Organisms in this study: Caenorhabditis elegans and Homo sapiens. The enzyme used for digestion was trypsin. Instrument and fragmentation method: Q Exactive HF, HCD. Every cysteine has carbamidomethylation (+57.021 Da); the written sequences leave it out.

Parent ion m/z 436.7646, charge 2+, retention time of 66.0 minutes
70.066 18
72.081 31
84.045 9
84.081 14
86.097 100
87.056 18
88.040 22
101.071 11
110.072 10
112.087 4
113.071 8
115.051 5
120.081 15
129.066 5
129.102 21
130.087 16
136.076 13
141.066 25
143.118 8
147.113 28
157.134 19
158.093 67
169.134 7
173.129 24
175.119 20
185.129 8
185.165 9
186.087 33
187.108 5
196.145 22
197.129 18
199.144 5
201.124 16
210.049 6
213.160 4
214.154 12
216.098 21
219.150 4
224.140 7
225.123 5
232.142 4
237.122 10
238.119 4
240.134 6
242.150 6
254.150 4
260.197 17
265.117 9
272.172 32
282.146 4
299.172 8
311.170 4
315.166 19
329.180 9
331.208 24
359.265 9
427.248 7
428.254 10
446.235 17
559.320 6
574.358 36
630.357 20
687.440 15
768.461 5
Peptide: NAISQVLK
Reliability: secure
Lower-ranked matches: nothing close
Chemical formula: C38H69N11O12
Calculated mass: 871.5127 Da
Mass error: +2.2 ppm
Bond coverage: 5 of 7
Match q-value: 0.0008
From protein: Membrane insertase YidC/Oxa/ALB C-terminal domain-containing protein (oxa-1, O02207)
Organism: Caenorhabditis elegans
Observed mass: 871.515 Da
Matched peaks: immonium V at 72.081; immonium Q-NH3 at 84.045; immonium K-NH3 at 84.081; immonium L/I at 86.097; a1 at 87.056; immonium Q at 101.071; y1-H2O at 129.102; y1-NH3 at 130.087; y1 at 147.113; internal AI-CO at 157.134; a2 at 158.093; internal IS-CO at 173.129; internal AI at 185.129; internal VL-CO at 185.165; b2 at 186.087; internal IS at 201.124; internal VL at 213.160; internal SQ at 216.098; y2 at 260.197; b3-NH3 at 282.146; b3 at 299.172; internal ISQ-H2O at 311.170; internal SQV at 315.166; internal ISQ at 329.180; y3 at 359.265; precursor-NH3 2+ at 428.254; y5 at 574.358; y6 at 687.440